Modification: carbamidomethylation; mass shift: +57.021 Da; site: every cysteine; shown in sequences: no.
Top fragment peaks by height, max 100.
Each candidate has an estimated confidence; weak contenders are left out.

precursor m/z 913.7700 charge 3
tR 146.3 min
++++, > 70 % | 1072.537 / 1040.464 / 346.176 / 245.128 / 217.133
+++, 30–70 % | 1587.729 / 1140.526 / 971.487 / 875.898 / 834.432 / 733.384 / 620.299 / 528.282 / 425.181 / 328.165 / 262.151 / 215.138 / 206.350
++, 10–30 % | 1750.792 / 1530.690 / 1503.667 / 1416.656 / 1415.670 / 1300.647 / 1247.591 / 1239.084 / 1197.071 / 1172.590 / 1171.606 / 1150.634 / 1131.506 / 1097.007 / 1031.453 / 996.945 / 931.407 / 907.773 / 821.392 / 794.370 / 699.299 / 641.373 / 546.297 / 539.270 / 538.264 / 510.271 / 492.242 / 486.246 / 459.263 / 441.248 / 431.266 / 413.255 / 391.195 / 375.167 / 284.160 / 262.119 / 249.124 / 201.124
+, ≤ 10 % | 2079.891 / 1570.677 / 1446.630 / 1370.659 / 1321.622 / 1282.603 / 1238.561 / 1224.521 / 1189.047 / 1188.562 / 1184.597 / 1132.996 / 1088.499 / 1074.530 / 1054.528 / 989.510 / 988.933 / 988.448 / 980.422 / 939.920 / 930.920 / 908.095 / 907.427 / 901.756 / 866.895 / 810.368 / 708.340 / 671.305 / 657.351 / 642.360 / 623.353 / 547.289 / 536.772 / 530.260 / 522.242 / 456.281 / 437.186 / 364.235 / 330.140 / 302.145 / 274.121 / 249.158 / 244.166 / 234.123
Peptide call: PFTLSISNQYGDDEVTHTLQTESR isolated at M+1 (highly likely, 90%)
Modified residues: none | Formula: C117H180N32O44 | Share of listed intensity explained: 76% | Cleavages seen: 22 of 23 | From protein: Rhotekin (RTKN, Q9BST9) | Protein positions: 378-401 | Organism: Homo sapiens | Observed mass: 2738.288 Da (M+1 peak) | Residues the ladder does not order: P1-F2
Marked peaks:
201.124: internal-LS
215.138: internal-TL
217.133: a2
245.128: b2
249.124: internal-FT
262.151: y2
302.145: y5-NH3²⁺
328.165: b3-H2O
330.140: internal-SNQ
346.176: b3
391.195: y3
431.266: a4
441.248: b4-H2O
459.263: b4
486.246: y8²⁺
492.242: y4
528.282: b5-H2O
536.772: y9²⁺
546.297: b5
620.299: y5
641.373: b6-H2O
708.340: y12²⁺
733.384: y6
794.370: y14²⁺
834.432: y7
866.895: y15-H2O²⁺
875.898: y15²⁺
907.427: p-H2O³⁺
907.773: p-NH3³⁺
930.920: y16-H2O²⁺
931.407: y16-NH3²⁺
939.920: y16²⁺
971.487: y8
988.448: y17-NH3²⁺
996.945: y17²⁺
1031.453: y18-H2O²⁺
1040.464: y18²⁺
1054.528: y9-H2O
1072.537: y9
1088.499: y19-NH3²⁺
1097.007: y19²⁺
1131.506: y20-H2O²⁺
1140.526: y20²⁺
1171.606: y10
1188.562: y21-NH3²⁺
1197.071: y21²⁺
1239.084: b22²⁺
1247.591: y22²⁺
1282.603: b23²⁺
1300.647: y11
1415.670: y12
1530.690: y13
1570.677: y14-NH3
1587.729: y14
1750.792: y15
2079.891: y18

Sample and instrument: Organism of origin: Homo sapiens. Conditions of this sample: strain: OVISE; material: cultured cells; genotype: ARID1A mutant with tet-inducible wild-type ARID1A; treatment: doxycycline (ARID1A induction); dose: 1 µg/ml; time: 96 h; medium: RPMI 1640 with 10% fetal calf serum. The peptides come from proteins digested with trypsin. Fragmentation was done with HCD.